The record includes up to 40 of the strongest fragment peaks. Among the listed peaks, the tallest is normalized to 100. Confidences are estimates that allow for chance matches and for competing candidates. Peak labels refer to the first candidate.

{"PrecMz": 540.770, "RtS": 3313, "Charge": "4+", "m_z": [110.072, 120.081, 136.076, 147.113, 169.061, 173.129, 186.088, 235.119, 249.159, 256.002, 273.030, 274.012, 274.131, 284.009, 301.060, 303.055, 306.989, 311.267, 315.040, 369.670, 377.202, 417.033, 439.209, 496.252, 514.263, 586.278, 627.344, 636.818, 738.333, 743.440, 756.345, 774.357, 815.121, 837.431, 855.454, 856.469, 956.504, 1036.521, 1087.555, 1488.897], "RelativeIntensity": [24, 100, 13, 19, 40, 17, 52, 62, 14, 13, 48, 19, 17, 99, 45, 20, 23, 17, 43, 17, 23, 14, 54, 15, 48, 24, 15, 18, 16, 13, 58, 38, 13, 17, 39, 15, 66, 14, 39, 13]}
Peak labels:
| m/z | ion |
|---|---|
| 147.113 | y1 +K |
| 377.202 | y3 +TE |
| 514.263 | y4 +H |
| 627.344 | y5 +I |
| 855.454 | y7 +DL |
| 956.504 | y8 +T |
| 1087.555 | y9 +M |
| 636.818 | y11²⁺ +GQ |
| 235.119 | b2 +HP |
| 439.209 | b4 +GF |
| 586.278 | b5 +F |
| 774.357 | b7 +TS |
| 496.252 | y4-H2O |
| 274.131 | b3-H2O |
| 756.345 | b7-H2O |
| 186.088 | GQ internal |
| 110.072 | Imm-H |
| 120.081 | Imm-F |
First choice: HPGFFTSIGQMTDLIHTEK with an M+1 precursor [good, 90%]
Formula: C97H147N25O29S
Explained intensity: 57%
Organism: Homo sapiens
Order not fixed by the main ion series: H1-P2, G3-F4, T6-S7, G9-Q10, D13-L14, T17-E18

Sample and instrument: The sample was taken from Homo sapiens. The spectra were recorded with HCD fragmentation.